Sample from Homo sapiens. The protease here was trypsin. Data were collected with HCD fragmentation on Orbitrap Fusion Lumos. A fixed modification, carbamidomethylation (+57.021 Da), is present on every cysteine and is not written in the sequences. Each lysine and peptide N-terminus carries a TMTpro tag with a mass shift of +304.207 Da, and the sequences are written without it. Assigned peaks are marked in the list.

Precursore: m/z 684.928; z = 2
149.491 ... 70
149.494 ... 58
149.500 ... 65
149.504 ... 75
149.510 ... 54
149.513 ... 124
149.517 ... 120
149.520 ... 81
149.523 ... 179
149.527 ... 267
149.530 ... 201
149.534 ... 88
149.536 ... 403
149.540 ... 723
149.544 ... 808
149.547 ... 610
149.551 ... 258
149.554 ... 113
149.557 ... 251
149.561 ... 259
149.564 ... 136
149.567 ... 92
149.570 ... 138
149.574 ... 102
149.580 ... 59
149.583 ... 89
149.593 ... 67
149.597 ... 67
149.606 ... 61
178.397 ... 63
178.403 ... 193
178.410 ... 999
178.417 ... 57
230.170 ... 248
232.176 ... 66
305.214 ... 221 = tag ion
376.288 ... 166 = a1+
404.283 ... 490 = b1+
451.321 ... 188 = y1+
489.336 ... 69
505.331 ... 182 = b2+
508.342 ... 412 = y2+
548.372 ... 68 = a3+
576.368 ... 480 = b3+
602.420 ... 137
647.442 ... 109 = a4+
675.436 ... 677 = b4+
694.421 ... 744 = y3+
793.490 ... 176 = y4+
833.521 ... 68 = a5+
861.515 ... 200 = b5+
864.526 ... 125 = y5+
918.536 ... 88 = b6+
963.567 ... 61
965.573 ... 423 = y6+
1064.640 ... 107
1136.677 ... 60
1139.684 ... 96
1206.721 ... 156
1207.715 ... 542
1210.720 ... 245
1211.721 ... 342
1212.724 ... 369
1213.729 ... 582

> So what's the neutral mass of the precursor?
A neutral mass of 1367.841 Da follows from (m/z − 1.00728) × 2.

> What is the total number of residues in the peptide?
Residue count: 7.

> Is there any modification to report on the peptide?
No, there is none to report.

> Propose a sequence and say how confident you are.
* VTAVWGK - 99%

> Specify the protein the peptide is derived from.
Nectin-3 (NECTIN3, Q9NQS3), residues 66 to 72.

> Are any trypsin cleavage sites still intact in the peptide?
Count: 0.

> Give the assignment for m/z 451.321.
The peak at m/z 451.321 is assigned to y1+, which represents the last residue (K), charge 1+.